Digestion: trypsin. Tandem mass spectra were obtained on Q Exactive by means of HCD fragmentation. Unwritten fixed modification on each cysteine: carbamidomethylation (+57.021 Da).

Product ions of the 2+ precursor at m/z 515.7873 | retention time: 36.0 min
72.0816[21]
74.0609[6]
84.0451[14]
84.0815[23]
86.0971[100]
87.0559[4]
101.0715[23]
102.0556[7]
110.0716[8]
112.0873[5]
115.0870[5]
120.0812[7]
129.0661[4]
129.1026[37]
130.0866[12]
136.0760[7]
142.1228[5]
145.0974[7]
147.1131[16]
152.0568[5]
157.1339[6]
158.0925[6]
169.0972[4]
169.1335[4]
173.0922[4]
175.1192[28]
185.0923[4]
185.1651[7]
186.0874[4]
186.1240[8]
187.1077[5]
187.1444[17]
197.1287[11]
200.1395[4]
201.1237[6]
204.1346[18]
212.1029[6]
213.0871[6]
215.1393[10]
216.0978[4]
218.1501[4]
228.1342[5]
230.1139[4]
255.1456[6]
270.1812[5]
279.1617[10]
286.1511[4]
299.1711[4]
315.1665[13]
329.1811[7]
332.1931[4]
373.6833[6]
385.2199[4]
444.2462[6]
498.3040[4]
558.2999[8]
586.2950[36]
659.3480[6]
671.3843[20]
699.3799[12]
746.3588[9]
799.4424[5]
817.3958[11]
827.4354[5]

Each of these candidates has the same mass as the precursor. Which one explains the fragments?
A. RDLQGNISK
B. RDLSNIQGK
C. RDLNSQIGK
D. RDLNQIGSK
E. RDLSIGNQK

RDLSNIQGK (B). Matched b and y ions by option: 2 for A, 7 for B, 5 for C, 2 for D and 2 for E.

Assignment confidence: 0.99
Annotated peaks: L/I immonium 86.0971, y1-H2O 129.1026, b5 586.2950, K-NH3 immonium 84.0815, Q immonium 101.0715, a6 671.3843, y2 204.1346, y1 147.1131, Q-NH3 immonium 84.0451, y3-NH3 315.1665, y1-NH3 130.0866, b6 699.3799, a5 558.2999, y2-H2O 186.1240, a7 799.4424, b7 827.4354, y2-NH3 187.1077, R-NH3 immonium 112.0873, b3 385.2199, y3 332.1931, N immonium 87.0559, internal IQG 299.1711